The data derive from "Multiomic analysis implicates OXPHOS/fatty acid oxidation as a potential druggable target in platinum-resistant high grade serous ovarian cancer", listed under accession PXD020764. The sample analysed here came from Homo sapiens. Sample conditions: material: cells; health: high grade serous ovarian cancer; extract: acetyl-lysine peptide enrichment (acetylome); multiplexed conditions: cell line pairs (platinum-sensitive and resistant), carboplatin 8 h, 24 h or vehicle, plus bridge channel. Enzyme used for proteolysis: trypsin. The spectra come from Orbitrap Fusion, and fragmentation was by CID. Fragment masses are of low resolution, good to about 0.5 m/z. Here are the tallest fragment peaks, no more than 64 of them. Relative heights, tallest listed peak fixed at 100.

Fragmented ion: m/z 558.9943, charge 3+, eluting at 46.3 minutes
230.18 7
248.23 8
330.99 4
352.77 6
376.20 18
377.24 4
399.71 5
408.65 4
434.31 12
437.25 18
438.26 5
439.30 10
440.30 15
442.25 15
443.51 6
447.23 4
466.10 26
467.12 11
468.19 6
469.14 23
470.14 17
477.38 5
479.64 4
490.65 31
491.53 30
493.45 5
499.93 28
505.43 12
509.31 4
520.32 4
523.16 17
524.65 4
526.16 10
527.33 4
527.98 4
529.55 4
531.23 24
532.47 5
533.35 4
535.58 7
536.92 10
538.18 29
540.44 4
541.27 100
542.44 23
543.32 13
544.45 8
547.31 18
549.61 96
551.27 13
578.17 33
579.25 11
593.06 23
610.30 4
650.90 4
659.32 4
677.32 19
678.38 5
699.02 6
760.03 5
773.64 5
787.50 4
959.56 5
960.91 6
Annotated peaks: 376.20: y(1), 377.24: y(1) 13C, 399.71: b(5)^2, 434.31: b(6)-H2O^2, 439.30: y(6)^2, 490.65: b(7)-H2O^2, 499.93: b(7)^2, 549.61: b(8)^2, 578.17: y(3), 579.25: y(3) 13C, 593.06: b(9)^2, 610.30: b(4)-H2O, 659.32: y(4)-H2O, 677.32: y(4), 678.38: y(4) 13C
Best hit: [TMT6plex]-TAPEK[Acetyl]SLVSDK[TMT6plex]
Assignment confidence: 0.98
Molecular formula: C68[13C]8H129N15[15N]2O24
Source protein: Ladinin-1 (LAD1, O00515)
Protein positions: 189-199
Taxon: Homo sapiens
Neutral mass: 1673.961 Da
Residues whose order the peaks leave open: T1-K5, S6-L7